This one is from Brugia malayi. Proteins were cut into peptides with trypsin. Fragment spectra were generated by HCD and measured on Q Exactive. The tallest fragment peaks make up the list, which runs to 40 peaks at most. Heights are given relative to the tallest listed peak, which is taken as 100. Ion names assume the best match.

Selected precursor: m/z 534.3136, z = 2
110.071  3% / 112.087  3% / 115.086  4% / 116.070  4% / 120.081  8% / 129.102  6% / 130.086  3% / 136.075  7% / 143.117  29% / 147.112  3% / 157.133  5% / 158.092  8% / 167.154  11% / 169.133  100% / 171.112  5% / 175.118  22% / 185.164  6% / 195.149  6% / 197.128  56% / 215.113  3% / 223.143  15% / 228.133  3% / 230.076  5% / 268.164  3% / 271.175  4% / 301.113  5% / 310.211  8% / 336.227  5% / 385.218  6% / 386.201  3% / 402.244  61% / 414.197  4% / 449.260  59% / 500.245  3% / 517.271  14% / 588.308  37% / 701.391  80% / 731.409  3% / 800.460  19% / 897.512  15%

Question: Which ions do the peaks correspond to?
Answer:
- y1, 175.118
- y4, 402.244
- y5, 517.271
- y6, 588.308
- y7, 701.391
- y8, 800.460
- y9, 897.512
- y9++, 449.260
- b2, 171.112
- b3, 268.164
- y1-NH3, 158.092
- y2-NH3, 271.175
- y4-NH3, 385.218
- y5-NH3, 500.245
- a2, 143.117
- PV-CO internal, 169.133
- PV internal, 197.128
- GGI internal, 228.133
- DGG internal, 230.076
- ADGG internal, 301.113
- IPV internal, 310.211
- imm R-NH3, 112.087

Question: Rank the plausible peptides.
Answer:
  GIPVIADGGIR - almost certain